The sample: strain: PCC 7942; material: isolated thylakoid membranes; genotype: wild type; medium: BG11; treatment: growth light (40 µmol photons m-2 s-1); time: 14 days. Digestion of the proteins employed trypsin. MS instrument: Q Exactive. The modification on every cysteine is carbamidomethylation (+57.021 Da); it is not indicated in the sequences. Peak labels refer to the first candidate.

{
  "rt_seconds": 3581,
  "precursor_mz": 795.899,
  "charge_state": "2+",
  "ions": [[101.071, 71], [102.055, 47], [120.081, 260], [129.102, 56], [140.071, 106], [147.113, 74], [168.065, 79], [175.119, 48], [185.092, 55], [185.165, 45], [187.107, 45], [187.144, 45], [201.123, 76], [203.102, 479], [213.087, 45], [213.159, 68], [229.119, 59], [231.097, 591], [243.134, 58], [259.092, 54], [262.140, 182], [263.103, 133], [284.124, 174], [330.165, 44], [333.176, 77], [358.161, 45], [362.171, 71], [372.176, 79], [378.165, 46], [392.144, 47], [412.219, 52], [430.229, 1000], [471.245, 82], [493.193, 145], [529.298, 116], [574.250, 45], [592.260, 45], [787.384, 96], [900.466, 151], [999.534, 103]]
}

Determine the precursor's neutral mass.
1589.783 Da, which is the difference m/z − 1.00728 multiplied by 2.

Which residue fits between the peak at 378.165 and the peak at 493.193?
Gap 115.028: aspartate (D), residue mass 115.027.

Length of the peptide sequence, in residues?
Number of residues: 14.

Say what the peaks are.
y1+ +K (147.113), y2+ +D (262.140), y3+ +A (333.176), y4+ +P (430.229), y5+ +V (529.298), y7+ +EE (787.384), y8+ +L (900.466), y9+ +V (999.534), b2+ +TE (231.097), b3+ +F (378.165), b4+ +D (493.193), b5+ +V (592.260), y1-H2O+ (129.102), y4-H2O+ (412.219), b2-H2O+ (213.087), b5-H2O+ (574.250), a2+ (203.102), internal-VL-CO (185.165), internal-EV-CO (201.123), internal-VL (213.159), internal-EV (229.119), internal-LE (243.134), internal-EE (259.092), internal-FD (263.103), internal-PAD (284.124), internal-EEV (358.161), internal-FDV (362.171), internal-LEE (372.176), internal-EFD (392.144), internal-VLEE (471.245), immonium E (102.055), immonium F (120.081)

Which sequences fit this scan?
TEFDVVLEEVPADK
Match confidence: 0.99
Not ruled out: none in contention

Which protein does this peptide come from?
Large ribosomal subunit protein bL12 (rplL, Q31QK6), residues 59 to 72.

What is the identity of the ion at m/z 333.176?
Peak at m/z 333.176, assigned y3+: the last 3 residues (ADK), charge 1+.